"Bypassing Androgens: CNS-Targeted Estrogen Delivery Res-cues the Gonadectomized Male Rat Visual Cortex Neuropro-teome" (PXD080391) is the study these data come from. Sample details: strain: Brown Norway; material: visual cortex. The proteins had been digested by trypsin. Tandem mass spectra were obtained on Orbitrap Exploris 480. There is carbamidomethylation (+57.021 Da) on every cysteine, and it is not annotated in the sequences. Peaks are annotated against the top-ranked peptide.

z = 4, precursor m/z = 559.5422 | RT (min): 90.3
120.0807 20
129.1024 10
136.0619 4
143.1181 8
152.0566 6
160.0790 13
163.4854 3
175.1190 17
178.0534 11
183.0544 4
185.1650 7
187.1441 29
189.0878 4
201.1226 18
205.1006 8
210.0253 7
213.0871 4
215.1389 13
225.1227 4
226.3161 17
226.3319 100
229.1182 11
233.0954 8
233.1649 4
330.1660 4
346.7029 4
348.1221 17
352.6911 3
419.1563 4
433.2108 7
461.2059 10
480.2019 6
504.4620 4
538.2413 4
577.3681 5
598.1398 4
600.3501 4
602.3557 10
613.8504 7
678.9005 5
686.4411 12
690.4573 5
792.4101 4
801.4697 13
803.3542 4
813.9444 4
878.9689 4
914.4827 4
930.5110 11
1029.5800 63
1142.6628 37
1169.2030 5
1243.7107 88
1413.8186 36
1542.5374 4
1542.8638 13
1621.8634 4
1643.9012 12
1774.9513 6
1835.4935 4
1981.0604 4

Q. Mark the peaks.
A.
175.1190  y1+ +R
686.4411  y5+
801.4697  y6+ +D
930.5110  y7+ +E
1029.5800  y8+ +V
1142.6628  y9+ +I
1243.7107  y10+ +T
678.9005  y11++ +I
1413.8186  y12+ +G
1542.8638  y13+ +E
1643.9012  y14+ +T
1774.9513  y15+ +M
233.0954  b2+ +MT
348.1221  b3+ +D
461.2059  b4+ +I
613.8504  y10-NH3++
813.9444  y14-NH3++
878.9689  y15-H2O++
205.1006  a2+
433.2108  a4+
187.1441  int(IT-CO)
201.1226  int(DI-CO)
215.1389  int(IT)
229.1182  int(DI)
330.1660  int(TDI)
419.1563  int(MTEG)

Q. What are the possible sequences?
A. MTDIMTEGITIVEDINKRR
Confidence in the match: almost certain

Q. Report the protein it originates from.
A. Syntaxin-binding protein 1 (Stxbp1, P61765), residues 47 to 65.

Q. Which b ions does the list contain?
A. b2, b3 and b4.

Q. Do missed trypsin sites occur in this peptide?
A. 2 missed, following K17 and R18.